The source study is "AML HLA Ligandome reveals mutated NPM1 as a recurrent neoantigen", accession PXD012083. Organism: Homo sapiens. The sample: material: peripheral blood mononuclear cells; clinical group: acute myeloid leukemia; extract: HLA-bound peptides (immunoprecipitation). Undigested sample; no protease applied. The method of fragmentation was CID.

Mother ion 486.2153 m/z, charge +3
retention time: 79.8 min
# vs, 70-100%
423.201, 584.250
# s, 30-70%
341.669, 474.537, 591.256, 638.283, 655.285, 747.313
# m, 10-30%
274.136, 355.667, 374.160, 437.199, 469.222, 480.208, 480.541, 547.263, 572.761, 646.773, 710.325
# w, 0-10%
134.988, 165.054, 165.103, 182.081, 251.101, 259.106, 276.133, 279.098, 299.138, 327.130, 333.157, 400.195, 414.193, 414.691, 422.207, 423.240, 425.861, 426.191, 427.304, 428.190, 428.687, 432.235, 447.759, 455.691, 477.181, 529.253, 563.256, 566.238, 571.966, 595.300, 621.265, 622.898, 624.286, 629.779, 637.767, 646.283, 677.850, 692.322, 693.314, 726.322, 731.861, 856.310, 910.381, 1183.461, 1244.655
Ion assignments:
m/z 182.081: y1
m/z 469.222: y3
m/z 584.250: y4
m/z 747.313: y5
m/z 374.160: y5²⁺
m/z 910.381: y6
m/z 455.691: y6²⁺
m/z 591.256: y8²⁺
m/z 655.285: y9²⁺
m/z 276.133: b2
m/z 432.235: b3
m/z 547.263: b4
m/z 274.136: b4²⁺
m/z 710.325: b5
m/z 355.667: b5²⁺
m/z 437.199: b6²⁺
m/z 572.761: b8²⁺
m/z 638.283: b9²⁺
m/z 566.238: y4-H2O
m/z 646.283: y9-H2O²⁺
m/z 646.773: y9-NH3²⁺
m/z 259.106: b2-NH3
m/z 529.253: b4-H2O
m/z 692.322: b5-H2O
m/z 428.190: b6-H2O²⁺
m/z 428.687: b6-NH3²⁺
m/z 480.208: p-H2O³⁺
m/z 480.541: p-NH3³⁺
m/z 251.101: internal-DY-CO
m/z 279.098: internal-DY
m/z 400.195: internal-QRD
m/z 563.256: internal-QRDY
Likeliest peptide: FQRDYYDRMY
Match confidence: near certain, 99%
Mass error: -0.0 ppm
Explained intensity: 66%
Bonds covered: 9 of 9
From protein: Heterogeneous nuclear ribonucleoproteins C1/C2 (HNRNPC, P07910)
Position in protein: 128-137
Order not shown by the fragments: none